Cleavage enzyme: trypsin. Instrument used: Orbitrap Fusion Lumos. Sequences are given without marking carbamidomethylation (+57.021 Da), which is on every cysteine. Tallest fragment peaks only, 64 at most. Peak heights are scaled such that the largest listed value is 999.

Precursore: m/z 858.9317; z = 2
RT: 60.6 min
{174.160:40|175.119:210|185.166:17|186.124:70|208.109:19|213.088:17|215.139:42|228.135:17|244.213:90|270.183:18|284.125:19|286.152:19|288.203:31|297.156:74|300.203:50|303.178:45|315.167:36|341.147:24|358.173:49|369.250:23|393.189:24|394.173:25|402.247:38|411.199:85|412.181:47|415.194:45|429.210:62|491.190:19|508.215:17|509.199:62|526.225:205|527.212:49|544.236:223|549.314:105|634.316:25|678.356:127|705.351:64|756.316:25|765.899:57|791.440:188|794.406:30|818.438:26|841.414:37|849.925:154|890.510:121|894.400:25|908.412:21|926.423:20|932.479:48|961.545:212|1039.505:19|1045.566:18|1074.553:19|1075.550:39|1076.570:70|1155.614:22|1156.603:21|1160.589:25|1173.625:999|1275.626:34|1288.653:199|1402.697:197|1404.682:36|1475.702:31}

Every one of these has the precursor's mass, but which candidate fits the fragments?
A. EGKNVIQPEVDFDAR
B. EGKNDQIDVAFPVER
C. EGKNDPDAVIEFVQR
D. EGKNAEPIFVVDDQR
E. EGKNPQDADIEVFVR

Candidate C.

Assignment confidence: 99%
Marked peaks: 175.119 -> y1 | 303.178 -> y2 | 402.247 -> y3 | 549.314 -> y4 | 678.356 -> y5 | 791.440 -> y6 | 890.510 -> y7 | 961.545 -> y8 | 1076.570 -> y9 | 1173.625 -> y10 | 1288.653 -> y11 | 1402.697 -> y12 | 765.899 -> y13^2 | 794.406 -> y14^2 | 315.167 -> b3 | 429.210 -> b4 | 544.236 -> b5 | 756.316 -> b7 | 926.423 -> b9 | 1039.505 -> b10 | 286.152 -> y2-NH3 | 1155.614 -> y10-H2O | 1156.603 -> y10-NH3 | 297.156 -> b3-H2O | 411.199 -> b4-H2O | 412.181 -> b4-NH3 | 526.225 -> b5-H2O | 527.212 -> b5-NH3 | 908.412 -> b9-H2O | 849.925 -> parent-H2O^2 | 186.124 -> GK internal | 213.088 -> DP internal | 228.135 -> VQ internal | 284.125 -> PDA internal | 358.173 -> KND internal | 415.194 -> GKND internal